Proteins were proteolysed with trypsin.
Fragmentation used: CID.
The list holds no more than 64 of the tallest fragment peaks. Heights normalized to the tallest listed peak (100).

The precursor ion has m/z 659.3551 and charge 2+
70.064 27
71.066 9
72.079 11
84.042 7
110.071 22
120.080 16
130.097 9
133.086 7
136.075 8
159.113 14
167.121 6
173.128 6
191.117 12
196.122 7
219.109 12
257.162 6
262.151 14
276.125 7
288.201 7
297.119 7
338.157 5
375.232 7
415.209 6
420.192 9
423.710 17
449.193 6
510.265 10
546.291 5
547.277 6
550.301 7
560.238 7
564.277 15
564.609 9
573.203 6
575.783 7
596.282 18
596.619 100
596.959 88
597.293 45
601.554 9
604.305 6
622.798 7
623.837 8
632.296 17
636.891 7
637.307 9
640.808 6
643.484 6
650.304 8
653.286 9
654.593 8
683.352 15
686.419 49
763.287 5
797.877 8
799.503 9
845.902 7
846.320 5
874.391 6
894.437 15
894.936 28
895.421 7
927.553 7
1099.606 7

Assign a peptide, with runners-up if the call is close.
AFGDQIPTLLSR
P(correct): 90%
Runners-up: none close

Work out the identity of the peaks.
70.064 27 imm. P
71.066 9 n/a
72.079 11 n/a
84.042 7 imm. Q-NH3
110.071 22 n/a
120.080 16 imm. F
130.097 9 n/a
133.086 7 n/a
136.075 8 n/a
159.113 14 n/a
167.121 6 n/a
173.128 6 n/a
191.117 12 a2
196.122 7 n/a
219.109 12 b2
257.162 6 n/a
262.151 14 y2
276.125 7 n/a
288.201 7 n/a
297.119 7 n/a
338.157 5 n/a
375.232 7 y3
415.209 6 n/a
420.192 9 n/a
423.710 17 n/a
449.193 6 n/a
510.265 10 n/a
546.291 5 n/a
547.277 6 n/a
550.301 7 y10^2
560.238 7 n/a
564.277 15 n/a
564.609 9 n/a
573.203 6 n/a
575.783 7 n/a
596.282 18 n/a
596.619 100 n/a
596.959 88 n/a
597.293 45 n/a
601.554 9 n/a
604.305 6 a6
622.798 7 n/a
623.837 8 y11^2
632.296 17 b6
636.891 7 n/a
637.307 9 n/a
640.808 6 n/a
643.484 6 n/a
650.304 8 n/a
653.286 9 n/a
654.593 8 n/a
683.352 15 n/a
686.419 49 y6
763.287 5 n/a
797.877 8 n/a
799.503 9 y7
845.902 7 n/a
846.320 5 n/a
874.391 6 n/a
894.437 15 n/a
894.936 28 n/a
895.421 7 n/a
927.553 7 y8
1099.606 7 y10

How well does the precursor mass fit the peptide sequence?
The mass error is -10.0 ppm, as the calculated m/z is 659.3617.